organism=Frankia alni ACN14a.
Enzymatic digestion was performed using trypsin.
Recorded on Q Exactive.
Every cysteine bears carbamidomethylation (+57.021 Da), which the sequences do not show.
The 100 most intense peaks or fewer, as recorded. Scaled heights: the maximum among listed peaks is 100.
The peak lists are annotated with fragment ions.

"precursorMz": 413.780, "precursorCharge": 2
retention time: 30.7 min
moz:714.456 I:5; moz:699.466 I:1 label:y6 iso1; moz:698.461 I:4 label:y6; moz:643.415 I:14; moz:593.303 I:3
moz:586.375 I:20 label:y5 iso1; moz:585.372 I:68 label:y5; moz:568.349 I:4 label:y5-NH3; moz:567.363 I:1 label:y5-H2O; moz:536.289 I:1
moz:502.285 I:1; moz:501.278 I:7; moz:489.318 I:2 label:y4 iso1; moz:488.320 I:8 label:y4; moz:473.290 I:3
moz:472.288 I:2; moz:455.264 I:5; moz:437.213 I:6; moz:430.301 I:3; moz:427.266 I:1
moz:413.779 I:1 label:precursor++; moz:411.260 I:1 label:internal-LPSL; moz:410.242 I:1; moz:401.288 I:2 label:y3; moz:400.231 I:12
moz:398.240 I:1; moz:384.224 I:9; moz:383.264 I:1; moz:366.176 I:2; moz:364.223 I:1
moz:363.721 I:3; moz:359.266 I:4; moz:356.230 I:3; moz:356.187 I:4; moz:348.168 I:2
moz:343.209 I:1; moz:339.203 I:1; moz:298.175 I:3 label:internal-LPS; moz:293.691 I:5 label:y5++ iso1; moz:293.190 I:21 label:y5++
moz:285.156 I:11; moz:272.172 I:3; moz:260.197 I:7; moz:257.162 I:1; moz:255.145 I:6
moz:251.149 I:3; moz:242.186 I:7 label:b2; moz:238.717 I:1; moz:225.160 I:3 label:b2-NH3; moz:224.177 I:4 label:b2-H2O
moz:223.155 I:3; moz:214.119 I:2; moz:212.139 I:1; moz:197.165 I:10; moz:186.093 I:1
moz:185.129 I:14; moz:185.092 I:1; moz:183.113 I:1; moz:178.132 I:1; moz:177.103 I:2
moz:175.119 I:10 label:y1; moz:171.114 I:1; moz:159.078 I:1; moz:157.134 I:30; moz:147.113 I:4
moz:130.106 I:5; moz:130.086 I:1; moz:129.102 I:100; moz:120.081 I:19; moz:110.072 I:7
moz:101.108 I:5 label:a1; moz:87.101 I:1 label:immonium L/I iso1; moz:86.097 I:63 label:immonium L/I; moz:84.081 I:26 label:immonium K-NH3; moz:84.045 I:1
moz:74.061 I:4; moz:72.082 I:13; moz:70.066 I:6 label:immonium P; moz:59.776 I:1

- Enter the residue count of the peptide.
  The peptide has 7 residues.

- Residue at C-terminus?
  Arginine, written R.

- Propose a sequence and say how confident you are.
  KLPSLLR, very strong, 99%
Likely also present: LAGGVAVIK/2 at m/z 414.27, with y1 147.11, b2 185.13, y2 260.20, y3 359.27, b5 398.24, y4 430.30, y7 643.42, y8 714.46